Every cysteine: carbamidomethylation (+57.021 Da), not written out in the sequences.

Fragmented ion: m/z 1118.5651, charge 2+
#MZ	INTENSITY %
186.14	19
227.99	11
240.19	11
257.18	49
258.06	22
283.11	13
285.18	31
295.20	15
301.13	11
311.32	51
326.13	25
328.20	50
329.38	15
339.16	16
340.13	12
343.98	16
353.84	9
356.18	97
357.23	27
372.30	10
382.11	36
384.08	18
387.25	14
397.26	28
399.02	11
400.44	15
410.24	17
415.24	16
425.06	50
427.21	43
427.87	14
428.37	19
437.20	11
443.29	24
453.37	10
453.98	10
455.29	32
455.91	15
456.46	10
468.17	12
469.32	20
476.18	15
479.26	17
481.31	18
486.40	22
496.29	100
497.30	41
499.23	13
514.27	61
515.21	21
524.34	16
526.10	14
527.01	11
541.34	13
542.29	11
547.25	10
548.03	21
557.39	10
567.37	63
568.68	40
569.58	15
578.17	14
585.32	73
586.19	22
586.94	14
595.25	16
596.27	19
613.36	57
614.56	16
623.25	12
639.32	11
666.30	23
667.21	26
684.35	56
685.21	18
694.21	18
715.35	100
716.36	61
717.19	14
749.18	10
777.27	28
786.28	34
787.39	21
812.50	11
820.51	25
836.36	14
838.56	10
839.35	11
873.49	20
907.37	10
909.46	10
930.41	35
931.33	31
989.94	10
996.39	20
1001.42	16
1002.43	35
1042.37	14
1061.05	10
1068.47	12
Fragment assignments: 186.14 b3+ | 257.18 a4+ | 285.18 b4+ | 328.20 a5+ | 356.18 b5+ | 357.23 b5+ isotope | 427.21 a6+ | 437.20 b6-H2O+ | 455.29 b6+ | 476.18 y4+ | 514.27 a7+ | 524.34 b7-H2O+ | 542.29 b7+ | 547.25 y5+ | 585.32 y13++ or a8+ | 595.25 b8-H2O+ | 613.36 b8+ | 614.56 b8+ isotope | 666.30 b9-H2O+ | 684.35 b9+ | 685.21 b9+ isotope | 715.35 y7+ | 716.36 y7+ isotope | 786.28 y8+ | 787.39 y8+ isotope | 812.50 y19++ | 820.51 b11-H2O+ | 838.56 b11+ | 873.49 y9+ | 907.37 b12-H2O+ | 930.41 y10+ | 1001.42 y11+
Peptide matches:
#1 GGAVAVSAAPGSAAPAAGSAPAAAEEK, confident
PTMs: none | Calculated mass: 2235.1131 Da | Precursor error: +1.1 ppm | Cleavages seen: 15 of 26 | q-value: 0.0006 | Peptide ends: one end was not made by the enzyme | Stretches of unproven order: G1-A3, P10-G11, S12-A16, P21-A22, A24-K27

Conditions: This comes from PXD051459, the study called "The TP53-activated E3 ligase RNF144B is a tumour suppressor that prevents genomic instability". Source organism: Mus musculus. The study asks which proteins the TP53 target E3 ubiquitin ligase RNF144B controls during suppression of transformation. Oncogene-expressing (E1A and HRas G12V) mouse embryonic fibroblasts carrying a control shRNA against Renilla luciferase or an shRNA against Rnf144b were compared by label-free steady-state proteomics in three biological replicates each. Experimental condition: material: oncogene-expressing (E1A, HRas G12V) mouse embryonic fibroblasts; genotype: control shRNA (Renilla); medium: DMEM with 10% FBS. For digestion, trypsin was used. Fragment spectra were generated by HCD and measured on Orbitrap Eclipse. Fragment tolerance: 0.5 m/z.